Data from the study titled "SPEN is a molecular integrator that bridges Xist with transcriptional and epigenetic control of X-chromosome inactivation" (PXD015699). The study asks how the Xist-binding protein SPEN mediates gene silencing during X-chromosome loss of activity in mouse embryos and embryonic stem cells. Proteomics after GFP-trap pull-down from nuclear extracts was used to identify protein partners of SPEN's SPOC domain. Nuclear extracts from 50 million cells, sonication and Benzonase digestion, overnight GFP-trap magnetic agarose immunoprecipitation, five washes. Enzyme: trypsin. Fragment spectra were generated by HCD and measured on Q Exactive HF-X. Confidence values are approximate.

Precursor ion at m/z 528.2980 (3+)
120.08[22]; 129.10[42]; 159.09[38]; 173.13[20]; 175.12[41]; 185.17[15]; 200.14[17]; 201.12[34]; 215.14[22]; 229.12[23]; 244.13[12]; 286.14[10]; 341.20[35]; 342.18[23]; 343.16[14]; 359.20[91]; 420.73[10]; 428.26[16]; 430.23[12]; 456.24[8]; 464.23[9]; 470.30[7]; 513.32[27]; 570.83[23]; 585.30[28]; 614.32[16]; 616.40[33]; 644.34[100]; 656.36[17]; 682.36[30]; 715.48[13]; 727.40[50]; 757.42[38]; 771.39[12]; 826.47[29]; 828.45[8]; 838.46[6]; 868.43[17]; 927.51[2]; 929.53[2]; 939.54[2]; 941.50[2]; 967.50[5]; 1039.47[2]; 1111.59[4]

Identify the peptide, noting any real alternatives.
LDKDAIAVLDGIPSR
Assignment confidence: 0.99

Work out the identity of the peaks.
m/z 175.12: y1
m/z 201.12: a2
m/z 229.12: b2
m/z 244.13: internal DK
m/z 286.14: internal LDG
m/z 341.20: y3-H2O
m/z 342.18: y3-NH3
m/z 359.20: y3
m/z 644.34: y6
m/z 656.36: b6
m/z 727.40: b7
m/z 757.42: y7
m/z 826.47: b8
m/z 939.54: b9

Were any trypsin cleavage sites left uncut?
The number of missed sites is 1: after K3.

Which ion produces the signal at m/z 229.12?
It is b2 at m/z 229.12: the first 2 residues (LD), charge 1+.